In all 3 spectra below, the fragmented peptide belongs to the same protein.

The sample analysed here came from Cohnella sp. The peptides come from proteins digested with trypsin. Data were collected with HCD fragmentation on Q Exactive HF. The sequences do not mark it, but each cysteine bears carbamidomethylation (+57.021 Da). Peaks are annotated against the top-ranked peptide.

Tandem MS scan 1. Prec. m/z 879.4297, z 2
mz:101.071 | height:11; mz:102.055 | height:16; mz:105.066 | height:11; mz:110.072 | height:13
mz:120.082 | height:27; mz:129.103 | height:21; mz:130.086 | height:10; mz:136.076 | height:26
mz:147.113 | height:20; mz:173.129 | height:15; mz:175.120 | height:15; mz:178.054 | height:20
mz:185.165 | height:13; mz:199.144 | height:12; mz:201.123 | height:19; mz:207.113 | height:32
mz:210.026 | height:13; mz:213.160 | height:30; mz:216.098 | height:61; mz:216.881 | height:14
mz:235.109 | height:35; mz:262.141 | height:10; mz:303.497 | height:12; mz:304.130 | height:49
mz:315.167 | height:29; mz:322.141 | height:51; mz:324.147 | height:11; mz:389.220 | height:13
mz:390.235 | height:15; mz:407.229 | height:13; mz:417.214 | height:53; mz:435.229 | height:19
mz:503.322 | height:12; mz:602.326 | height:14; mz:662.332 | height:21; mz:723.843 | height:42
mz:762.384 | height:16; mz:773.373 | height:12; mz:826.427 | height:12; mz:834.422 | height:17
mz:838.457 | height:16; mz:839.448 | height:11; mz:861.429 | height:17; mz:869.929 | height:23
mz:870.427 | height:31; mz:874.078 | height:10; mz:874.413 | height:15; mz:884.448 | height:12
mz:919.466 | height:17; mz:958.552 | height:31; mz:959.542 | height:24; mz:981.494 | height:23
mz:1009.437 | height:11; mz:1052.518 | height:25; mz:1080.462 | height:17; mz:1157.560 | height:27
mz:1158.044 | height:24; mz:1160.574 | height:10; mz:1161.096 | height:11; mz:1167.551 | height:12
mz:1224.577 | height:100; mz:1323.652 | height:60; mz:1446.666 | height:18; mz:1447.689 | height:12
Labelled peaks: {"y1 +K": 147.113, "y2 +D": 262.141, "y3 +K": 390.235, "y4 +I": 503.322, "y7 +SDE": 834.422, "y8 +F": 981.494, "y9 +A": 1052.518, "y10 +D": 1167.551, "y11 +G": 1224.577, "y12 +V": 1323.652, "y12 2+": 662.332, "y14 2+ +SI": 762.384, "b2 +SF": 235.109, "b3 +S": 322.141, "b4 +I": 435.229, "y1-H2O": 129.103, "y1-NH3": 130.086, "b3-H2O": 304.130, "b4-H2O": 417.214, "a2": 207.113, "a4": 407.229, "precursor-H2O 2+": 870.427, "internal SI-CO": 173.129, "internal IV-CO": 185.165, "internal SI": 201.123, "internal IV": 213.160, "Imm-E": 102.055, "Imm-F": 120.082}
Sequences that fit:
1) SFSIVGDAFSDEIKDK - 0.90

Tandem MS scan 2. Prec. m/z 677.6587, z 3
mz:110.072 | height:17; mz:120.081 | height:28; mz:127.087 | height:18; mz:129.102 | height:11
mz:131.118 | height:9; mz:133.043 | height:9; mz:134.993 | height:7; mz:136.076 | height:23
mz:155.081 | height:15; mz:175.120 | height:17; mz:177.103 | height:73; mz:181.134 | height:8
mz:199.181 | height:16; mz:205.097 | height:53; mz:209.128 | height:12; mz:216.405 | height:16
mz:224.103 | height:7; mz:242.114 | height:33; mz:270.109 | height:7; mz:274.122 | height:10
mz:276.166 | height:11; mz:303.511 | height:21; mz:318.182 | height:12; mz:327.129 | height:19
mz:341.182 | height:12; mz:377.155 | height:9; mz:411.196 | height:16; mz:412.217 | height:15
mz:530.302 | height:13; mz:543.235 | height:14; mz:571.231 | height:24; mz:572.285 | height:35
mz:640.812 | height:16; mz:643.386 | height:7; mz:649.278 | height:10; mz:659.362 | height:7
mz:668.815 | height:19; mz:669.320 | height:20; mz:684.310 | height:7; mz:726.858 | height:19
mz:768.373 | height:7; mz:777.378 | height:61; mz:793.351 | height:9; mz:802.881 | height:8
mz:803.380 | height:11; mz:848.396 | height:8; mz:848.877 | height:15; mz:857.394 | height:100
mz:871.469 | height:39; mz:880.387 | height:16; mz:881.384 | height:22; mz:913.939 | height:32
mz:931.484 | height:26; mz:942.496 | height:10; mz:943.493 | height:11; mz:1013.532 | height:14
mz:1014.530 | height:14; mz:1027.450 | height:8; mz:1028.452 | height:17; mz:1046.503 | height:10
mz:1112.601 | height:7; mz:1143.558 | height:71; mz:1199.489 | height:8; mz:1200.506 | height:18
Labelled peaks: {"y1 +R": 175.120, "y4 +QVQ": 530.302, "y5 +I": 643.386, "y8 +GCA": 931.484, "y9 +D": 1046.503, "y10 +P": 1143.558, "y10 2+": 572.285, "y11 2+ +H": 640.812, "y13 2+ +TA": 726.858, "y14 2+ +T": 777.378, "y15 2+ +C": 857.394, "y16 2+ +I": 913.939, "b2 +GF": 205.097, "b3 +I": 318.182, "y14-H2O 2+": 768.373, "y15-H2O 2+": 848.396, "y15-NH3 2+": 848.877, "a2": 177.103, "internal PDG": 270.109, "internal IC": 274.122, "internal TTAH": 411.196, "Imm-H": 110.072, "Imm-F": 120.081, "Imm-C(cam)": 133.043}
Sequences that fit:
1) GFICTTAHPDGCAIQVQR - 0.99

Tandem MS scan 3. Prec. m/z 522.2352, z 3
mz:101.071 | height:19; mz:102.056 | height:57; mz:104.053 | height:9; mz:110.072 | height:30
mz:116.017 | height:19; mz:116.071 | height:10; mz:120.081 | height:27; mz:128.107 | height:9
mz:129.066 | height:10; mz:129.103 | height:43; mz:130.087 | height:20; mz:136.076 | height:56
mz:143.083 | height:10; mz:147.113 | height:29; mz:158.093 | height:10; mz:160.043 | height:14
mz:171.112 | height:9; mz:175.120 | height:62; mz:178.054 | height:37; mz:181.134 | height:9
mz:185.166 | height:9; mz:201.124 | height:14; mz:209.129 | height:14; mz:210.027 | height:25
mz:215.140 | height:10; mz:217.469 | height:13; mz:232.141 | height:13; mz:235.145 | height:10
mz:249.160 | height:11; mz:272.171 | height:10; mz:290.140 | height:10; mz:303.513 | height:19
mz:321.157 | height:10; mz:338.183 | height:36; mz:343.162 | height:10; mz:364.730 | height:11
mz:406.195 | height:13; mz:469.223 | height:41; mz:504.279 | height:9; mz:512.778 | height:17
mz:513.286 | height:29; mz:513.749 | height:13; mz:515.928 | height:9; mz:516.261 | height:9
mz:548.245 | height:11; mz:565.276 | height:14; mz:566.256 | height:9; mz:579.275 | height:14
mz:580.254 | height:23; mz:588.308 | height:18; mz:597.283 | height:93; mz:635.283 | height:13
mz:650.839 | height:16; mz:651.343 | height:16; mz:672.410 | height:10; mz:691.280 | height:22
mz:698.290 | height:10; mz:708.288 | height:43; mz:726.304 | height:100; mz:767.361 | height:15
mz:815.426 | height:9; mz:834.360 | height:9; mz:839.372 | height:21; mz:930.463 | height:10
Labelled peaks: {"y1 +R": 175.120, "y2 +Y": 338.183, "y3 +M": 469.223, "y4 +Q": 597.283, "b5": 566.256, "b7 +CI": 839.372, "y1-NH3": 158.093, "y2-NH3": 321.157, "y4-H2O": 579.275, "y4-NH3": 580.254, "b5-H2O": 548.245, "a1": 102.056, "a2": 215.140, "Imm-Q": 101.071, "Imm-M": 104.053, "Imm-H": 110.072, "Imm-Y": 136.076}
Sequences that fit:
1) ELHEGCIEQMYR - 0.99

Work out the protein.
Trans-2-enoyl-CoA reductase [NADH] (fabV, A0ABT6TKM9, Cohnella hashimotonis).

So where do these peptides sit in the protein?
GFICTTAHPDGCAIQVQR (9-26), SFSIVGDAFSDEIKDK (104-119), ELHEGCIEQMYR (298-309).

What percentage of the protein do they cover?
The sequence coverage is 46 of 396 residues, equal to 12%.